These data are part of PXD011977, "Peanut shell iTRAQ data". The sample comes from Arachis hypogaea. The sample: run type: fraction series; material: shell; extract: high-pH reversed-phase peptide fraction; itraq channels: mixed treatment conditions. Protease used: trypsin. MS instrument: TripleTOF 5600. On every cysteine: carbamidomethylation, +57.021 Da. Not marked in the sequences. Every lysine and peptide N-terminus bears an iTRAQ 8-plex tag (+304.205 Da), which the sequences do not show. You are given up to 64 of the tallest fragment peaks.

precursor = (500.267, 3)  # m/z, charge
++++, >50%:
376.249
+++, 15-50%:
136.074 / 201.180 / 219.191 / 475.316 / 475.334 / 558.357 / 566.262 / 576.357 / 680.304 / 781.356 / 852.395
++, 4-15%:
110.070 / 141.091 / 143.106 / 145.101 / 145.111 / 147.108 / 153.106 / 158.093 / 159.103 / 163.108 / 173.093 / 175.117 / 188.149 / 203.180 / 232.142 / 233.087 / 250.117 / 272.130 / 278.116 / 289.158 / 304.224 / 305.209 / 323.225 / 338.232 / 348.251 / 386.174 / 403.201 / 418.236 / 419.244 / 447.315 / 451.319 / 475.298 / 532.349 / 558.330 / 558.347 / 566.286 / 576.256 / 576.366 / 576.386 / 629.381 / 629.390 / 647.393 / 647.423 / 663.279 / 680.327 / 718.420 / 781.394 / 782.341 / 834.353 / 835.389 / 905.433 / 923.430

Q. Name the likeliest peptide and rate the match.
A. AVTAATNYNNR
Match probability: 99%

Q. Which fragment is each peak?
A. y1 175.117 | y2 289.158 | y3 403.201 | y4 566.262 | y5 680.304 | y6 781.356 | y7 852.395 | y8 923.430 | b1 376.249 | b2 475.316 | b3 576.366 | b4 647.393 | y1-NH3 158.093 | y2-NH3 272.130 | y3-NH3 386.174 | y5-NH3 663.279 | y8-H2O 905.433 | b3-H2O 558.357 | b4-H2O 629.390 | a1 348.251 | a2 447.315 | int. TA 173.093 | immonium Y 136.074 | tag ion 305.209

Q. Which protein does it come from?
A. Galactokinase (Ahy_A01g001101, A0A445EM30), residues 256 to 266 (not unique: other genes encoding it, 1).

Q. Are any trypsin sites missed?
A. No, none.

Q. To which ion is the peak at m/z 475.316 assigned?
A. What appears at m/z 475.316 is b2, namely the first 2 residues (AV), charge 1+.